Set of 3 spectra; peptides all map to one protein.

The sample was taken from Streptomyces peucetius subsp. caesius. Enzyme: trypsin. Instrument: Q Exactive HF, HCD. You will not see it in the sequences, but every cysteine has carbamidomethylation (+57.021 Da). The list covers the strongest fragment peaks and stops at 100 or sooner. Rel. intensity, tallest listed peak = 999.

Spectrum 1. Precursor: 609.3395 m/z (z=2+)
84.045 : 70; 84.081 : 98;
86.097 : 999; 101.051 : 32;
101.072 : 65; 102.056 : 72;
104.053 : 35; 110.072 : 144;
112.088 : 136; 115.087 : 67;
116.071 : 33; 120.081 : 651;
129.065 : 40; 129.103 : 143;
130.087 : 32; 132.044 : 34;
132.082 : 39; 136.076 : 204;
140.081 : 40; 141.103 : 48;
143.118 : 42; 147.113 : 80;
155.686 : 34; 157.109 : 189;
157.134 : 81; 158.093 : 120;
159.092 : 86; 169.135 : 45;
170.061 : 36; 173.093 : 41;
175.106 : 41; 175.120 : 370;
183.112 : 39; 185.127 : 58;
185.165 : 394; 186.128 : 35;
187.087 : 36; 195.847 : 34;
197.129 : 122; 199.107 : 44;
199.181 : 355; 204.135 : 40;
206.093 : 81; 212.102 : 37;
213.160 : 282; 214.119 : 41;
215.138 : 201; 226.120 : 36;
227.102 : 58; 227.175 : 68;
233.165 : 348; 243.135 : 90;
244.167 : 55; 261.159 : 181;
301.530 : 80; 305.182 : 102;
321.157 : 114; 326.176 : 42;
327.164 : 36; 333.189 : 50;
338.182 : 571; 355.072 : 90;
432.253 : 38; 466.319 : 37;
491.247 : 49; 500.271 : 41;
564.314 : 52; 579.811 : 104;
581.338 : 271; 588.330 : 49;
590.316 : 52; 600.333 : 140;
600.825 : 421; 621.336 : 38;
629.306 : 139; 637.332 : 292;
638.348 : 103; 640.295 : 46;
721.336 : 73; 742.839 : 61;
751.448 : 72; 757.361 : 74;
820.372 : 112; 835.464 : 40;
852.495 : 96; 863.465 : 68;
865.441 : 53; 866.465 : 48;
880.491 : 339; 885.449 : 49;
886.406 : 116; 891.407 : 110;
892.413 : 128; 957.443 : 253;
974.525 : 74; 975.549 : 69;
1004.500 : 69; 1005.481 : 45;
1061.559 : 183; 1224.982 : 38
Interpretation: RPVIDGLEYR
Reliability: 99%
Alternative assignments: n/a
Ion assignments: 175.120 [y1], 338.182 [y2], 637.332 [y5], 865.441 [y7], 1061.559 [y9], 466.319 [b4], 581.338 [b5], 751.448 [b7], 880.491 [b8], 157.109 [y1-18], 158.093 [y1-17], 321.157 [y2-17], 564.314 [b5-17], 621.336 [b6-17], 863.465 [b8-17], 852.495 [a8], 600.333 [prec-18(2+)], 600.825 [prec-17(2+)], 84.045 [Imm-E-18], 86.097 [Imm-L/I], 102.056 [Imm-E], 112.088 [Imm-R-17], 136.076 [Imm-Y]
Probably co-isolated: VLIADDVADTGK [z=2] - 147.113 [y1], 204.135 [y2], 213.160 [b2], 305.182 [y3], 491.247 [y5], 590.316 [y6], 820.372 [y8], 891.407 [y9]

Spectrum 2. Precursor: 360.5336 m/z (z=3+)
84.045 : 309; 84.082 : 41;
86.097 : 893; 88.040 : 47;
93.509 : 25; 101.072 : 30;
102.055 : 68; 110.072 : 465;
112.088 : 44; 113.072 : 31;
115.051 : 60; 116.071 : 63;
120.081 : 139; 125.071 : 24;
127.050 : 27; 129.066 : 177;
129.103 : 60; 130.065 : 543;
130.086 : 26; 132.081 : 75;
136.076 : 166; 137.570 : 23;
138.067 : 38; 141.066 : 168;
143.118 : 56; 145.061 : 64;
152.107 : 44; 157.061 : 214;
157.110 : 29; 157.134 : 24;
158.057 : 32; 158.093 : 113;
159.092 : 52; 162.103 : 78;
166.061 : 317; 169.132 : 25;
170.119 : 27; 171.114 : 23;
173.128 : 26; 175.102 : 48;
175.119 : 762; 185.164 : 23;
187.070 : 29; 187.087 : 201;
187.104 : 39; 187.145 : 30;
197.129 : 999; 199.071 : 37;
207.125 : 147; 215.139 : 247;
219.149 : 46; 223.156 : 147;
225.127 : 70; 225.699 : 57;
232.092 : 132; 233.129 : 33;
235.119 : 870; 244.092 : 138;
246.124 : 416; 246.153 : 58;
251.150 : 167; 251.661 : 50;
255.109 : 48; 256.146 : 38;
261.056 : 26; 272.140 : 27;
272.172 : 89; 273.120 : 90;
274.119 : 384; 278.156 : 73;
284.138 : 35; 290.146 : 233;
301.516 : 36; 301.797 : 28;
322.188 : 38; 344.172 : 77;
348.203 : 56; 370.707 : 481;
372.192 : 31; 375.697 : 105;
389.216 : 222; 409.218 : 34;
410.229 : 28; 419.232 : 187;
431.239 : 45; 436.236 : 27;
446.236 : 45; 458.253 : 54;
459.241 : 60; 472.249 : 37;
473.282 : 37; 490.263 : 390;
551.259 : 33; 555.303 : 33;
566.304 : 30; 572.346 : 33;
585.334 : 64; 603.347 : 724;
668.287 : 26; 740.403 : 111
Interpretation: ELPHLTVDR
Reliability: 99%
Alternative assignments: n/a
Ion assignments: 175.119 [y1], 290.146 [y2], 389.216 [y3], 490.263 [y4], 603.347 [y5], 740.403 [y6], 370.707 [y6(2+)], 419.232 [y7(2+)], 157.110 [y1-18], 158.093 [y1-17], 273.120 [y2-17], 372.192 [y3-17], 472.249 [y4-18], 585.334 [y5-18], 410.229 [y7-18(2+)], 102.055 [a1], 215.139 [a2], 348.203 [int. LPH], 84.045 [Imm-E-18], 86.097 [Imm-L/I], 88.040 [Imm-D], 110.072 [Imm-H], 112.088 [Imm-R-17]

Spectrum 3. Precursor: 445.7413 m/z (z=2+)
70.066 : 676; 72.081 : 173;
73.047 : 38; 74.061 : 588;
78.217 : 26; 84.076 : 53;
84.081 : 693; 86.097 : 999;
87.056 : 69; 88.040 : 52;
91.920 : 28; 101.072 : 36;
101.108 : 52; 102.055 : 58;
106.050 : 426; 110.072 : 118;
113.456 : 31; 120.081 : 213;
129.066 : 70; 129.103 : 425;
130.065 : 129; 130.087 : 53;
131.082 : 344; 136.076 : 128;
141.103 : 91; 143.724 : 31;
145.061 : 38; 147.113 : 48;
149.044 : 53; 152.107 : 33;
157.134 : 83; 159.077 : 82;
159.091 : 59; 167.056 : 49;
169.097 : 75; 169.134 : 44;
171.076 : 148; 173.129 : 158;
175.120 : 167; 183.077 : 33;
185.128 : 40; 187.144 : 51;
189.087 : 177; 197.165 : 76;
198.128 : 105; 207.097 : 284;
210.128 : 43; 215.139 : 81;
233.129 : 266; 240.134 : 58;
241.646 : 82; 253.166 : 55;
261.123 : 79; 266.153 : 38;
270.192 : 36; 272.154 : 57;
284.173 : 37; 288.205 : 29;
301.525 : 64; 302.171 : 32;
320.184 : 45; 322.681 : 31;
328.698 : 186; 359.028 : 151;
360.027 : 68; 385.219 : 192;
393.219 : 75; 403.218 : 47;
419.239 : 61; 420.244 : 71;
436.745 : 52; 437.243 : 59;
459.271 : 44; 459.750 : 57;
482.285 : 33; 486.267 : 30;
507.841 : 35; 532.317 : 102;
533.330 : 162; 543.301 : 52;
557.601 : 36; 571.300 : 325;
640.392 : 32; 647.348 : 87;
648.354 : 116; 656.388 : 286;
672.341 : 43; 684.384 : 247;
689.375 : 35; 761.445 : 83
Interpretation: LRDWLTS
Reliability: 98%
Alternative assignments: n/a
Ion assignments: 106.050 [y1], 207.097 [y2], 320.184 [y3], 270.192 [b2], 385.219 [b3], 571.300 [b4], 684.384 [b5], 393.219 [b6(2+)], 88.040 [y1-18], 189.087 [y2-18], 302.171 [y3-18], 253.166 [b2-17], 543.301 [a4], 656.388 [a5], 74.061 [Imm-T], 86.097 [Imm-L/I], 159.091 [Imm-W]

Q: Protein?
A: Succinyl-diaminopimelate desuccinylase (dapE, A0ABY6IBW5).

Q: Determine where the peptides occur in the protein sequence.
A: ELPHLTVDR (42-50), RPVIDGLEYR (212-221), LRDWLTS (353-359).

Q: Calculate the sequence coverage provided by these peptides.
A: The peptides cover 26 of the 359 residues, i.e. 7%.